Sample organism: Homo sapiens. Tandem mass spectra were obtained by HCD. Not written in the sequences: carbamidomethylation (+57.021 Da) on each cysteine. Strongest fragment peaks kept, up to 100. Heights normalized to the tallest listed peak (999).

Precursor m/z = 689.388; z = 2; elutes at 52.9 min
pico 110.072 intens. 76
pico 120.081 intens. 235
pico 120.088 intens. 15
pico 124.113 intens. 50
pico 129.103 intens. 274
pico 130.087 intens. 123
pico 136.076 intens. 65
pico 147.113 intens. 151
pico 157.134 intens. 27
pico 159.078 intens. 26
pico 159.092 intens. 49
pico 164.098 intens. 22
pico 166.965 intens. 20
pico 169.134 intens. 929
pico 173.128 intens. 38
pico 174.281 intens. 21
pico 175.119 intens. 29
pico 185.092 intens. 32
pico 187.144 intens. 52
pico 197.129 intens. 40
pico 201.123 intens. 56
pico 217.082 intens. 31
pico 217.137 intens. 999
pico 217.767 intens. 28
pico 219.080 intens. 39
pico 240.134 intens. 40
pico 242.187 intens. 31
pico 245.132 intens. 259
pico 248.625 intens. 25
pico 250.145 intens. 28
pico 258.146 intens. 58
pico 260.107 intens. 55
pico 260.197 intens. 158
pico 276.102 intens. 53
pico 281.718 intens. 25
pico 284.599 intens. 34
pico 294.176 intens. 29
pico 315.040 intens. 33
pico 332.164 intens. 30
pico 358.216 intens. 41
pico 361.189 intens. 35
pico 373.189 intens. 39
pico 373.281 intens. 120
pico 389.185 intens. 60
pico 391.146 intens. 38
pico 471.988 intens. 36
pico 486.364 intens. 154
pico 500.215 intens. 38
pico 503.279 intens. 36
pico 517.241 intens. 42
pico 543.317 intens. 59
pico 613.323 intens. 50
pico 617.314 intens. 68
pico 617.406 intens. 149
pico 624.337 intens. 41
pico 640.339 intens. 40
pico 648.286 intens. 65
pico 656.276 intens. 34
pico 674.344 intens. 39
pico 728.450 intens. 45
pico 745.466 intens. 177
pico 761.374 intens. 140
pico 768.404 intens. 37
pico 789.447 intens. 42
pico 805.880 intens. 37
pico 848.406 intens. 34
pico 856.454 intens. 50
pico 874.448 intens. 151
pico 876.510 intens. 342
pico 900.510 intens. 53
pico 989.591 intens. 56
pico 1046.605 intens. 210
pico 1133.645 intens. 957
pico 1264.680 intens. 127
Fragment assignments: 147.113 -> y1+, 260.197 -> y2+, 373.281 -> y3+, 486.364 -> y4+, 617.406 -> y5+, 745.466 -> y6+, 876.510 -> y7+, 989.591 -> y8+, 1046.605 -> y9+, 1133.645 -> y10+, 1264.680 -> y11+, 245.132 -> b2+, 332.164 -> b3+, 389.185 -> b4+, 761.374 -> b7+, 129.103 -> y1-H2O+, 130.087 -> y1-NH3+, 242.187 -> y2-H2O+, 624.337 -> y11-NH3++, 217.137 -> a2+, 361.189 -> a4+, 219.080 -> int. MS, 240.134 -> int. SGL-H2O, 258.146 -> int. SGL, 260.107 -> int. MQ, 276.102 -> int. MSG, 358.216 -> int. MLL, 373.189 -> int. LMQ, 391.146 -> int. MQM
Hits:
1. LMSGLMQMLLLK [99%]
Molecular formula: C61H112N14O15S3
Calculated monoisotopic mass: 1376.7594 Da
Cleavages seen: 11 of 11
Measured neutral mass: 1376.761 Da
Order not shown by the fragments: none